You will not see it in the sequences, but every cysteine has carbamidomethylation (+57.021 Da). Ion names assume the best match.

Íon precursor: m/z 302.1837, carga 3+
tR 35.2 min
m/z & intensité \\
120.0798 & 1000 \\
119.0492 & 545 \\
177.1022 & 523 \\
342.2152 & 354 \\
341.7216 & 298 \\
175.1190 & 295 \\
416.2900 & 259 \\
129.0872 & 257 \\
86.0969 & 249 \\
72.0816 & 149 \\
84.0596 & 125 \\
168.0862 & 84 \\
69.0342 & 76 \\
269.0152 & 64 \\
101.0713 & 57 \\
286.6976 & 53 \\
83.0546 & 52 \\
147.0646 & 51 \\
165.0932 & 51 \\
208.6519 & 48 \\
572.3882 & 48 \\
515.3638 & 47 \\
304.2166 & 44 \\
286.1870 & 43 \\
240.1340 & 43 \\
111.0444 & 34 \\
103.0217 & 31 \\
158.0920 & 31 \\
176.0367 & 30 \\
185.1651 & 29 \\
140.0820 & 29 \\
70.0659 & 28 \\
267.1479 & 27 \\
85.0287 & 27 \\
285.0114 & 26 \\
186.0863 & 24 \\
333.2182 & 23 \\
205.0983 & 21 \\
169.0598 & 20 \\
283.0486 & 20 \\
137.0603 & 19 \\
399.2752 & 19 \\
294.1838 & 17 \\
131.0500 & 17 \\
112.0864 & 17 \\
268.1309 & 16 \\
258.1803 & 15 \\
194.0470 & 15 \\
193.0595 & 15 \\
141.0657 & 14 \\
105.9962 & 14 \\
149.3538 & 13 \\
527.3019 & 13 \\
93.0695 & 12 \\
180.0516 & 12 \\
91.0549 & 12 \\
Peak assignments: 175.1190 y1, 416.2900 y3, 208.6519 y3^2, 515.3638 y4, 572.3882 y5, 286.6976 y5^2, 205.0983 b2, 158.0920 y1-NH3, 286.1870 y2-NH3, 399.2752 y3-NH3, 342.2152 y6-NH3^2, 177.1022 a2, 186.0863 internal QG, 72.0816 imm V, 86.0969 imm L/I, 101.0713 imm Q, 112.0864 imm R-NH3, 120.0798 imm F
Proposed peptides: {"GFQGVIKR": "99%"}
Chemical formula: C41H69N13O10 | Calculated monoisotopic mass: 903.5290 Da | Precursor error: +0.3 ppm | Intensity explained: 59% | Backbone bonds with an ion: 5 of 7

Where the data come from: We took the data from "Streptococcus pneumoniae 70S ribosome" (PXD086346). Sample species: Streptococcus pneumoniae TIGR4. Sample conditions: strain: TIGR4; material: purified 70S ribosome; genotype: wild type; extract: in-gel trypsin digest, three gel slices. Cleaved with trypsin. The data come from Q Exactive HF.